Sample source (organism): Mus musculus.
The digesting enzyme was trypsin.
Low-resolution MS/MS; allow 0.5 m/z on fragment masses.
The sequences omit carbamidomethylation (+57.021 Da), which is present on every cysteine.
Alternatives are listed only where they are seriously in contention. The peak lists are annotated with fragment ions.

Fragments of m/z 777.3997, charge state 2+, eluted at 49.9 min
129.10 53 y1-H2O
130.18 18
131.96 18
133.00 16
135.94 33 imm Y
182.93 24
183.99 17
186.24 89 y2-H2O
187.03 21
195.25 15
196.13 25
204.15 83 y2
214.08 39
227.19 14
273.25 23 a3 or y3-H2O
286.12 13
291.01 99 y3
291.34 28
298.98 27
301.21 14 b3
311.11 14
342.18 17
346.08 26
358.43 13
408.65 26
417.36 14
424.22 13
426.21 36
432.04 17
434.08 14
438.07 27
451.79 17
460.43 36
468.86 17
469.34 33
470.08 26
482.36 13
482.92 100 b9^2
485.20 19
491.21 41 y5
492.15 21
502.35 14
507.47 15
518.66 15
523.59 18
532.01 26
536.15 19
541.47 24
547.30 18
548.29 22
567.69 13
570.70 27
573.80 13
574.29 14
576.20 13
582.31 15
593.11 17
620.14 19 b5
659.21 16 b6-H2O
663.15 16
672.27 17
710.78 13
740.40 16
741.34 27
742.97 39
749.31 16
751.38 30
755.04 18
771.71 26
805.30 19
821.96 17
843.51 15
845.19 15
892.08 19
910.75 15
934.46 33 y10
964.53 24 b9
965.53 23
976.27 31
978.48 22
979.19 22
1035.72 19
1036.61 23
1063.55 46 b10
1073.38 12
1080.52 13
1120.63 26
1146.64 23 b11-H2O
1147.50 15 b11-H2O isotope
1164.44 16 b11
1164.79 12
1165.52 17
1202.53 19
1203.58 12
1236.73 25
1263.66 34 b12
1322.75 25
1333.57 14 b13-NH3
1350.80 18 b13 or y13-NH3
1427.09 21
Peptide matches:
1) GENYRGTVSVTVSGK (0.99)
Modified residues: none | Monoisotopic mass: 1552.7845 Da | Intensity explained: 33% | Bond coverage: 7 of 14 | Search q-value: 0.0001 | From protein: Plasminogen (Plg, P20918) | Residues: 280-294 | Order not fixed by the main ion series: G1-N3, Y4-R5, G6-S9, G14-K15